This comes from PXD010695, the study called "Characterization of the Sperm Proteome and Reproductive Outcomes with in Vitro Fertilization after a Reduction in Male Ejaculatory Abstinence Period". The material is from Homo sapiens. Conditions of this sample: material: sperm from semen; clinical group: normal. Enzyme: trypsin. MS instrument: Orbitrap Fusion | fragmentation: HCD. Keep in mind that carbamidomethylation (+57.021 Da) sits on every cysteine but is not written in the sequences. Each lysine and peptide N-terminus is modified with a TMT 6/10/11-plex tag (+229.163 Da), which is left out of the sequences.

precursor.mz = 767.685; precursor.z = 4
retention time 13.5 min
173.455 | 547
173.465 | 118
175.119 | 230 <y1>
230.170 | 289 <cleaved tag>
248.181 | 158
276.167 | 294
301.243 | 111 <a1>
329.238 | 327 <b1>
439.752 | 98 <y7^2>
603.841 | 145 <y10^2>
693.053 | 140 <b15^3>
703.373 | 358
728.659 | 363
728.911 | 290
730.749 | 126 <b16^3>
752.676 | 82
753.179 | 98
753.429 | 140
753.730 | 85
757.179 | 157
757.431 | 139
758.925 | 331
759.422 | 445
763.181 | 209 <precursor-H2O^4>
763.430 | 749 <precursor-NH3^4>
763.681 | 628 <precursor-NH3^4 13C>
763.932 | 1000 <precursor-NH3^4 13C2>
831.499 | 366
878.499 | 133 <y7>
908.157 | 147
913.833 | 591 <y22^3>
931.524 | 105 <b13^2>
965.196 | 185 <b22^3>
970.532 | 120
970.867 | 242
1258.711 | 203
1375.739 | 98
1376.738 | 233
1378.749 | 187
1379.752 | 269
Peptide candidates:
* VPASQPRPESKPESQIPPQRPQR	possible, 60%
* something else	possible, 40%